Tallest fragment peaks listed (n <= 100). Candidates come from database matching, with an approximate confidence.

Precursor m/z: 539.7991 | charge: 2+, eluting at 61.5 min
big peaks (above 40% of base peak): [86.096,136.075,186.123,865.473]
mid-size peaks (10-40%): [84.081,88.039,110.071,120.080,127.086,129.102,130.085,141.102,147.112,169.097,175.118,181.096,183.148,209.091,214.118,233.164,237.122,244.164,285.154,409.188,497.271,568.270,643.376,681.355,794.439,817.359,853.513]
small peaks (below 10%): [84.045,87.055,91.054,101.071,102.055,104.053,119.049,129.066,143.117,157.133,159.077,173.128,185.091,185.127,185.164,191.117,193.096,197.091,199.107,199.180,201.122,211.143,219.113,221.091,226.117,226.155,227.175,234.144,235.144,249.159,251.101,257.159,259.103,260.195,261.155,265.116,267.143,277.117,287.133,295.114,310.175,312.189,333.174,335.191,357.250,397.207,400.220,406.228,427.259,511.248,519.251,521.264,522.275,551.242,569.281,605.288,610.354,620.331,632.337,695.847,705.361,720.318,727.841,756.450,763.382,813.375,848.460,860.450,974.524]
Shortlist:
1. NVALLGNSYK, very strong, 99%
Formula: C48H79N13O15
Mass error: +1.7 ppm
Explained intensity: 54%
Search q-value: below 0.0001
From protein: SYT1 (MEDL_60856, A0A8S3UUU2)
Organism: Mytilus edulis
Observed mass: 1077.584 Da
Residues whose order the peaks leave open: N1-V2
Explained peaks: a2 = 186.123 | imm(L/I) = 86.096 | imm(Y) = 136.075 | y8 = 865.473 | b2 = 214.118 | y1-H2O = 129.102 | imm(K-NH3) = 84.081 | y6 = 681.355 | b3 = 285.154 | y5 = 568.270 | y1 = 147.112 | y7 = 794.439 | y1-NH3 = 130.085 | y3 = 397.207 | a1 = 87.055 | y2 = 310.175 | int. LL-CO = 199.180 | int. GNS = 259.103 | int. AL = 185.127 | b2-NH3 = 197.091 | int. AL-CO = 157.133 | y4 = 511.248 | y5-NH3 = 551.242 | a3 = 257.159 | int. SY = 251.101 | b3-H2O = 267.143 | int. LL = 227.175

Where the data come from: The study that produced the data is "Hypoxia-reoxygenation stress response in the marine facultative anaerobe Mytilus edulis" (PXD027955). The sample is from Mytilus edulis. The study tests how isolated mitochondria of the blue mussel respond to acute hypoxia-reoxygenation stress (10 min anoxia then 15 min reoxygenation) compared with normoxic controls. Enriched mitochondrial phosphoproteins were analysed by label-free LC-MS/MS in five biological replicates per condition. Sample conditions: material: digestive gland mitochondria; extract: phosphoprotein enrichment; treatment: normoxic control. Proteins were subjected to digestion with trypsin. Acquisition instrument: Q Exactive.